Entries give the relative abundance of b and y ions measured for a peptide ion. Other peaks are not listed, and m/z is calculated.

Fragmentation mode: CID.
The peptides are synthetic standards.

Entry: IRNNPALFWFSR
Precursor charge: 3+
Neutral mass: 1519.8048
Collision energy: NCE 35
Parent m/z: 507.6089
m/z	int	annotation
175.1190	79	y1
205.1133	18	y3²⁺
262.1510	108	y2
270.1924	22	b2
298.1530	192	y4²⁺
298.1692	192	b5²⁺
333.6877	572	b6²⁺
371.6872	549	y5²⁺
384.2354	56	b3
390.2298	864	b7²⁺
409.2194	371	y3
428.2292	196	y6²⁺
463.7478	734	y7²⁺
463.7640	734	b8²⁺
498.2783	999	b4
512.2742	7	y8²⁺
556.8036	512	b9²⁺
595.2987	500	y4
595.3311	500	b5
626.3171	51	y10²⁺
630.3378	404	b10²⁺
666.3682	181	b6
673.8538	102	b11²⁺
704.3677	79	y11²⁺
742.3671	558	y5
779.4523	147	b7
855.4512	250	y6
926.4883	75	y7
926.5207	75	b8
1112.6000	5	b9

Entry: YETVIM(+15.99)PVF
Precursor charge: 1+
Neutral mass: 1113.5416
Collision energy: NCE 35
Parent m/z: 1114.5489
m/z	int	annotation
362.2074	136	y3
394.1609	22	b3
493.2293	38	b4
509.2428	497	y4
606.3134	124	b5
622.3269	366	y5
721.3953	32	y6
753.3488	999	b6
822.4430	150	y7
850.4015	74	b7
949.4699	642	b8
951.4856	11	y8

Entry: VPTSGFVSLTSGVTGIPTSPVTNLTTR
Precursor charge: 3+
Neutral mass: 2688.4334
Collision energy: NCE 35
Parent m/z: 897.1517
m/z	int	annotation
276.1666	3	y2
298.1761	11	b3
353.1981	6	y6²⁺
377.2143	43	y3
385.2082	4	b4
402.7323	2	y7²⁺
442.2296	23	b5
451.2587	65	y8²⁺
490.2984	41	y4
494.7747	8	y9²⁺
545.2986	26	y10²⁺
589.2980	115	b6
593.8250	536	y11²⁺
604.3413	41	y5
650.3670	18	y12²⁺
678.8777	75	y13²⁺
688.3665	387	b7
705.3890	93	y6
729.4016	153	y14²⁺
775.3985	103	b8
804.4574	80	y7
807.4465	74	y16²⁺
888.4825	374	b9
901.4863	90	y18²⁺
901.5101	90	y8
958.0284	31	y19²⁺
988.5422	62	y9
989.5302	135	b10
1001.5444	33	y20²⁺
1051.0786	32	y21²⁺
1076.5623	31	b11
1089.5898	18	y10
1124.6128	14	y22²⁺
1133.5837	177	b12
1153.1235	19	y23²⁺
1186.6426	999	y11
1232.6521	180	b13
1247.1635	11	y25²⁺
1295.6898	6	y26²⁺
1299.7267	26	y12
1333.6998	70	b14
1356.7482	21	y13
1390.7213	459	b15
1503.8053	749	b16
1600.8582	7	b17
1788.9379	4	b19
1801.9655	1	y18

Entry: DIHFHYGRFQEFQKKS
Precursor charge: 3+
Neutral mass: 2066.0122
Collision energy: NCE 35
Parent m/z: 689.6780
m/z	int	annotation
229.1183	7	b2
234.1448	79	y2
257.1264	44	b4²⁺
319.1870	2	y5²⁺
362.2398	23	y3
366.1772	241	b3
407.1876	3	b6²⁺
435.6983	3	b7²⁺
490.2984	17	y4
513.2456	142	b4
521.2719	13	y8²⁺
587.2831	43	b9²⁺
599.3224	34	y9²⁺
627.8331	79	y10²⁺
650.3045	116	b5
651.3123	261	b10²⁺
709.3647	198	y11²⁺
715.8336	137	b11²⁺
766.4094	39	y6
777.8942	677	y12²⁺
789.3679	149	b12²⁺
813.3679	77	b6
851.4285	831	y13²⁺
853.3972	509	b13²⁺
870.3893	18	b7
894.4680	27	y7
917.4446	999	b14²⁺
919.9579	135	y14²⁺
976.4999	5	y15²⁺
981.4921	25	b15²⁺
1026.4905	11	b8
1041.5364	19	y8
1173.5588	11	b9
1197.6375	1	y9
1254.6589	5	y10
1301.6174	9	b10
1417.7223	2	y11
1430.6600	9	b11
1554.7811	1	y12
1577.7284	16	b12
1705.7870	1	b13

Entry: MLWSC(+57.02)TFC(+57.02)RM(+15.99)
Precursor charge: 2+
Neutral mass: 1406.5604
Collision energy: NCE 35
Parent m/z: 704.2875
m/z	int	annotation
245.1318	46	b2
322.1544	124	y2
431.2112	129	b3
445.6695	24	y6²⁺
482.1850	203	y3
489.1855	7	y7²⁺
518.2432	107	b4
582.2252	999	y8²⁺
621.7645	65	b9²⁺
629.2534	207	y4
638.7672	56	y9²⁺
678.2738	50	b5
730.3011	215	y5
779.3215	37	b6
890.3317	257	y6
926.3899	47	b7
977.3638	500	y7
1086.4205	53	b8
1163.4431	172	y8
1242.5217	98	b9
1276.5271	6	y9

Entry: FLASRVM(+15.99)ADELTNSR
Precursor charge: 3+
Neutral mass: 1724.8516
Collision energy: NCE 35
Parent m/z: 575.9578
m/z	int	annotation
175.1190	6	y1
239.1244	1	y4²⁺
261.1598	95	b2
262.1510	12	y2
288.1686	3	b5²⁺
295.6665	4	y5²⁺
332.1969	15	b3
337.7029	1	b6²⁺
360.1878	3	y6²⁺
376.1939	28	y3
411.2206	15	b7²⁺
417.7012	1	y7²⁺
419.2289	4	b4
446.7391	7	b8²⁺
453.2198	7	y8²⁺
477.2416	66	y4
504.2526	28	b9²⁺
526.7375	13	y9²⁺
575.3300	1	b5
590.3256	38	y5
625.3159	63	b11²⁺
654.3223	11	y11²⁺
674.3984	11	b6
675.8397	19	b12²⁺
697.8383	92	y12²⁺
719.3682	21	y6
733.3568	999	y13²⁺
776.3772	6	b14²⁺
789.8989	41	y14²⁺
821.4338	9	b7
834.3952	13	y7
892.4709	5	b8
905.4323	18	y8
1007.4979	3	b9
1052.4677	2	y9
1136.5405	7	b10
1151.5361	1	y10
1249.6245	1	b11

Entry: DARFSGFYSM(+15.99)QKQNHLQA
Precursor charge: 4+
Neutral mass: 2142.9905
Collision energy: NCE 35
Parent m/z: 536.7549
m/z	int	annotation
172.0899	1	b3²⁺
187.0713	23	b2
218.1135	37	y2
280.1559	5	y7³⁺
289.1401	29	b5²⁺
291.6534	2	y5²⁺
317.6508	32	b6²⁺
322.8420	7	y8³⁺
331.1976	12	y3
343.1725	25	b3
371.8538	13	y9³⁺
391.1850	225	b7²⁺
400.8645	38	y10³⁺
455.2190	329	y11³⁺
472.7167	92	b8²⁺
483.7594	74	y8²⁺
490.2408	45	b4
504.2418	259	y12³⁺
516.2327	83	b9²⁺
521.5734	82	b13³⁺
552.2596	31	y14³⁺
557.2771	51	y9²⁺
559.5877	13	b14³⁺
577.2729	71	b5
589.7504	20	b10²⁺
600.7932	528	y10²⁺
601.2824	528	y15³⁺
605.2740	35	b15³⁺
634.2944	245	b6
653.3161	143	y16³⁺
653.7797	96	b11²⁺
676.9951	31	y17³⁺
682.3248	999	y11²⁺
685.6549	301	b17³⁺
710.3580	53	y6
717.8271	16	b12²⁺
755.8590	112	y12²⁺
781.3628	129	b7
784.3698	108	y13²⁺
827.8857	14	y14²⁺
838.4530	7	y7
901.4200	1	y15²⁺
907.4073	11	b15²⁺
944.4261	13	b8
963.9494	1	b16²⁺
966.5115	2	y8
1031.4581	1	b9
1178.4935	1	b10

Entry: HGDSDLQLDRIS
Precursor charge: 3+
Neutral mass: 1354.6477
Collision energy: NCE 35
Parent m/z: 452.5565
m/z	int	annotation
188.1212	2	y3²⁺
195.0876	3	b2
199.0770	7	b4²⁺
219.1339	39	y2
245.6346	1	y4²⁺
302.1767	162	y5²⁺
310.1146	2	b3
313.1324	312	b6²⁺
366.2060	212	y6²⁺
375.2350	44	y3
377.1617	354	b7²⁺
397.1466	36	b4
422.7480	89	y7²⁺
480.2614	4	y8²⁺
490.2620	434	y4
491.2173	107	b9²⁺
512.1736	225	b5
523.7775	1	y9²⁺
569.2678	257	b10²⁺
581.2910	1	y10²⁺
603.3461	626	y5
609.8017	5	y11²⁺
625.2576	211	b6
625.8098	999	b11²⁺
731.4046	58	y6
753.3162	173	b7

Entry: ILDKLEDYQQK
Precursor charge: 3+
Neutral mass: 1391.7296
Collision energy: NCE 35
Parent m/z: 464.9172
m/z	int	annotation
147.1128	3	y1
202.1186	1	y3²⁺
227.1754	116	b2
235.6523	1	b4²⁺
275.1714	5	y2
283.6503	8	y4²⁺
292.1943	2	b5²⁺
341.1638	6	y5²⁺
342.2024	6	b3
356.7156	14	b6²⁺
403.2299	11	y3
405.6851	4	y6²⁺
414.2291	13	b7²⁺
470.2973	4	b4
495.7608	4	b8²⁺
526.2745	41	y8²⁺
559.7900	4	b9²⁺
566.2933	50	y4
583.7880	999	y9²⁺
640.3301	573	y10²⁺
681.3203	26	y5
712.4240	7	b6
810.3629	16	y6
827.4509	7	b7
923.4469	16	y7
990.5142	1	b8
1118.5729	1	b9
1166.5688	1	y9

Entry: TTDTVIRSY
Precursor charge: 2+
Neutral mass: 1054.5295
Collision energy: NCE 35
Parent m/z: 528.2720
m/z	int	annotation
182.0812	64	y1
203.1026	155	b2
269.1132	192	y2
318.1296	79	b3
319.1870	12	y5²⁺
369.7109	2	y6²⁺
394.2191	20	b7²⁺
419.1772	135	b4
425.2143	355	y3
427.2243	11	y7²⁺
437.7351	61	b8²⁺
477.7482	19	y8²⁺
518.2457	275	b5
538.2984	999	y4
631.3297	110	b6
637.3668	222	y5
738.4145	171	y6
787.4308	288	b7
853.4414	540	y7
874.4629	105	b8
954.4891	13	y8

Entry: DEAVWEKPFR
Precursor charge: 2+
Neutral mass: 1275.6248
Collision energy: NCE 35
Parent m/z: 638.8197
m/z	int	annotation
245.0768	302	b2
316.1139	413	b3
322.1874	10	y2
338.6925	2	y5²⁺
415.1823	129	b4
419.2401	345	y3
429.7032	1	b7²⁺
431.7321	229	y6²⁺
478.2296	2	b8²⁺
481.2664	246	y7²⁺
516.7849	574	y8²⁺
547.3351	451	y4
551.7639	1	b9²⁺
601.2617	81	b5
676.3777	408	y5
730.3043	91	b6
858.3992	9	b7
862.4570	999	y6
955.4520	5	b8
961.5254	116	y7
1032.5625	55	y8
1102.5204	14	b9

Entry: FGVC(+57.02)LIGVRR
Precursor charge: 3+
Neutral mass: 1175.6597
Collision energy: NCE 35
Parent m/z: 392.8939
m/z	int	annotation
175.1190	28	y1
205.0972	335	b2
215.6479	2	y3²⁺
304.1656	68	b3
331.2201	9	y2
430.2885	8	y3
464.1962	14	b4
486.7922	999	y8²⁺
487.3099	989	y4
577.2803	16	b5
600.3940	7	y5
690.3643	6	b6
713.4781	2	y6
747.3858	1	b7
846.4542	1	b8
873.5087	2	y7

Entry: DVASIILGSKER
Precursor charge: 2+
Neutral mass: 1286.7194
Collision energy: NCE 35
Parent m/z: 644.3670
m/z	int	annotation
215.1026	96	b2
286.1397	72	b3
304.1616	47	y2
345.2007	16	y6²⁺
373.1718	87	b4
401.7427	32	y7²⁺
432.2565	54	y3
458.2847	82	y8²⁺
486.2558	86	b5
492.7899	10	b10²⁺
501.8008	253	y9²⁺
519.2885	171	y4
537.3193	507	y10²⁺
557.3112	1	b11²⁺
576.3100	999	y5
586.8535	182	y11²⁺
599.3399	165	b6
689.3940	667	y6
712.4240	47	b7
769.4454	18	b8
802.4781	847	y7
856.4775	13	b9
915.5622	220	y8
984.5724	15	b10
1002.5942	170	y9
1073.6313	106	y10
1113.6150	61	b11